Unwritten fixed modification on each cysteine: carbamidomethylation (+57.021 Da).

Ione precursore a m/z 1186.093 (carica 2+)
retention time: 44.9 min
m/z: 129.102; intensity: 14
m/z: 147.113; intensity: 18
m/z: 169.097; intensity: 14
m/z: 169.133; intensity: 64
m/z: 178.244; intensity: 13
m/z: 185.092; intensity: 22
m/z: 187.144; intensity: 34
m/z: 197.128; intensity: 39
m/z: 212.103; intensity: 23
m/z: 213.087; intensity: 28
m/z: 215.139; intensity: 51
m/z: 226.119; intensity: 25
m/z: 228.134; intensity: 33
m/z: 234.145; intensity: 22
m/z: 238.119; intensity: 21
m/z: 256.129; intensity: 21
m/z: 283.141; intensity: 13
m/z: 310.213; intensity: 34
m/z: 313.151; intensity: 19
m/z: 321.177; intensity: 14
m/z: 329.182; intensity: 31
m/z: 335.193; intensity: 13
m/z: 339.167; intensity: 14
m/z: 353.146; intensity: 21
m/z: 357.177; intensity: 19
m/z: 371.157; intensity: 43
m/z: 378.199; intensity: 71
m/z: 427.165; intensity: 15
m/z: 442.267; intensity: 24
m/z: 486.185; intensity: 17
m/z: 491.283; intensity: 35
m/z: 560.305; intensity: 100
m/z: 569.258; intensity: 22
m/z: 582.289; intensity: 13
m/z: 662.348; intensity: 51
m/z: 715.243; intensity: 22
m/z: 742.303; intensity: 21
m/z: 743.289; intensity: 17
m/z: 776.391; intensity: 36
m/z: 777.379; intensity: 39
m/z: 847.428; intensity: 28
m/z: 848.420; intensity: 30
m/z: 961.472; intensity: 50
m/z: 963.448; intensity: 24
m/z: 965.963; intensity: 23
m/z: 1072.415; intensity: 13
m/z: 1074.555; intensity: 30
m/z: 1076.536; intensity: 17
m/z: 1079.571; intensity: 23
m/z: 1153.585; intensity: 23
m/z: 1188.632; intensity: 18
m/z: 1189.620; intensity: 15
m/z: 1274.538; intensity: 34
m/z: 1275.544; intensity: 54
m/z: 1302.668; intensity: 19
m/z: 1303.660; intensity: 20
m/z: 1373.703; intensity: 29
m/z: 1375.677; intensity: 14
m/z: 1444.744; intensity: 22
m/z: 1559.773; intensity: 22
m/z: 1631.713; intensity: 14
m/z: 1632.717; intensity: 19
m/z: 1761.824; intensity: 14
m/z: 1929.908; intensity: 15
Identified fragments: y(4) (378.199), b(2) (215.139), y(7) (662.348), y(10) (961.472), PASD internal (371.157), b(2)-H2O (197.128), y(8) (776.391), y(5) (491.283), b(3)-H2O (310.213), a(2) (187.144), TIN internal (329.182), y(11) (1074.555), y(14) (1373.703), y(9) (847.428), b(4) (442.267), y(15) (1444.744), y(2) (234.145), y(16) (1559.773), PAS-H2O internal (238.119), PAS internal (256.129), y(13) isotope (1303.660), y(13) (1302.668), y(1) (147.113), PASDN(+0.98) internal (486.185), y(20) (1929.908), y(1)-H2O (129.102), y(3) (321.177), y(18) (1761.824), NPA internal (283.141)
Peptide candidates:
#1 ITINPASDN(+0.98)AADIINANGNIGSSK [99%]
Mods: deamidation on N9; Formula: C98H163N29O39; Calculated mass: 2370.1663 Da; Intensity explained: 49%; Observed mass: 2370.171 Da; Order not fixed by the main ion series: I1-T2, I3-N4, P5-A6, S7-D8, D12-I13, G18-N19

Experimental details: The biological material was derived from Prevotella intermedia ATCC 25611 = DSM 20706. Sample details: strain: ATCC 25611; medium: brain-heart infusion and tryptic soy broth with hemin, vitamin K and cysteine; time: 24 h growth. The peptides result from digestion with trypsin. Acquisition was done on Orbitrap Fusion Lumos.